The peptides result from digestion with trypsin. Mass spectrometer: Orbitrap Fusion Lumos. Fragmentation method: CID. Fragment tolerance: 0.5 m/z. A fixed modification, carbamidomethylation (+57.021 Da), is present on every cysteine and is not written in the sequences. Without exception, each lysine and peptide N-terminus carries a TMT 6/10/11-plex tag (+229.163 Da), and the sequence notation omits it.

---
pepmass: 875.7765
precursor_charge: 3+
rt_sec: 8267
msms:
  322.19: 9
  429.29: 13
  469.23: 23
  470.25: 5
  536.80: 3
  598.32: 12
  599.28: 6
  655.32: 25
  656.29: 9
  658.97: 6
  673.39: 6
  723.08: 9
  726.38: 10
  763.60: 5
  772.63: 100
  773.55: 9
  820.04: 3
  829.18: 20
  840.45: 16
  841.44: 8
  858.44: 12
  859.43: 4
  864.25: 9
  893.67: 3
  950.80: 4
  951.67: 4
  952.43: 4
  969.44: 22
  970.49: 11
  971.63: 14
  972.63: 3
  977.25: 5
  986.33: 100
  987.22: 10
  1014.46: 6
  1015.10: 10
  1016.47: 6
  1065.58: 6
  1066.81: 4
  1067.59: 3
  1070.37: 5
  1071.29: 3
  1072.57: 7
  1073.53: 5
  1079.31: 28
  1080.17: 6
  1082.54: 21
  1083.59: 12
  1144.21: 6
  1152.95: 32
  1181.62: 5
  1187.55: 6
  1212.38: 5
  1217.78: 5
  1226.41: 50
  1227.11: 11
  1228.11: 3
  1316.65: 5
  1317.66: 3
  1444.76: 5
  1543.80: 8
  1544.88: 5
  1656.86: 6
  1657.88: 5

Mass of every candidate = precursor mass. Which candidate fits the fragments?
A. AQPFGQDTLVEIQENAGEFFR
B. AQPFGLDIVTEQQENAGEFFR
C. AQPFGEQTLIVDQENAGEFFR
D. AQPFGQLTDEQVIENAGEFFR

D
The b and y ion matches total 13 for A, 12 for B, 16 for C and 20 for D.

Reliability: 0.99
Annotation: 322.19 -> y_2, 429.29 -> b_2, 469.23 -> y_3, 470.25 -> y_3 M+1, 598.32 -> y_4, 599.28 -> y_4 M+1, 655.32 -> y_5, 656.29 -> y_5 M+1, 658.97 -> b_10^2, 673.39 -> b_4, 723.08 -> b_11^2, 726.38 -> y_6, 763.60 -> b_12-H2O^2, 772.63 -> b_12^2, 829.18 -> b_13^2, 840.45 -> y_7, 858.44 -> b_6, 859.43 -> b_6 M+1, 893.67 -> b_14^2, 969.44 -> y_8, 970.49 -> y_8 M+1, 971.63 -> b_7, 972.63 -> b_7 M+1, 986.33 -> b_16^2, 1014.46 -> b_17^2, 1065.58 -> y_9-NH3, 1072.57 -> b_8, 1073.53 -> b_8 M+1, 1079.31 -> b_18^2, 1082.54 -> y_9, 1083.59 -> y_9 M+1, 1152.95 -> b_19^2, 1181.62 -> y_10, 1187.55 -> b_9, 1226.41 -> b_20^2, 1316.65 -> b_10, 1317.66 -> b_10 M+1, 1444.76 -> b_11, 1543.80 -> b_12, 1544.88 -> b_12 M+1, 1656.86 -> b_13, 1657.88 -> b_13 M+1